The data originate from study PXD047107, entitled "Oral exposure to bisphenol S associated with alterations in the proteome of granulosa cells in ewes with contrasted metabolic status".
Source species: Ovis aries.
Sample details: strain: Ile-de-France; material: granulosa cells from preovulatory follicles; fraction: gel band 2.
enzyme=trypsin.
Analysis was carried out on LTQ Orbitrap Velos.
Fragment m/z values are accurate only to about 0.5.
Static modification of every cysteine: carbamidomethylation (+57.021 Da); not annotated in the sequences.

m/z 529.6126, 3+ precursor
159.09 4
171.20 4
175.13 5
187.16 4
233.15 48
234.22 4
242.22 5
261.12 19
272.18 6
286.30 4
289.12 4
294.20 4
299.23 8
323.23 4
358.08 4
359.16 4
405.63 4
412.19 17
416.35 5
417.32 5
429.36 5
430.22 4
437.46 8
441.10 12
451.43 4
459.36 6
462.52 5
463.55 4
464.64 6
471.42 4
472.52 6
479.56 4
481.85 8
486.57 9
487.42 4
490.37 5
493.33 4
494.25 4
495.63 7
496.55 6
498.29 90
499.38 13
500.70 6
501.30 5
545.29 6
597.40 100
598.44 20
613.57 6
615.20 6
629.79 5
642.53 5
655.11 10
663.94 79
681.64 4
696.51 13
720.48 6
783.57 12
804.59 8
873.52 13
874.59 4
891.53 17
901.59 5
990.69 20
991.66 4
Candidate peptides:
1. FINDKDASVVGFFK [almost certain]
Mods: none
Precursor error: +1.2 ppm
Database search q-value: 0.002
Order taken from the database: N3-D4, K5-A7, F13-K14
Peaks accounted for:
ion	m/z
y5	597.40
y4	498.29
y12^2	663.94
a2	233.15
b9	990.69
y5 13C	598.44
b2	261.12
b8	891.53
y6	696.51
y4 13C	499.38
b8-H2O	873.52
y7	783.57
y3	441.10
y12-H2O^2	655.11
y5^2	299.23
b7	804.59
y13^2	720.48
b4	490.37
y2	294.20
b9 13C	991.66
b8-H2O 13C	874.59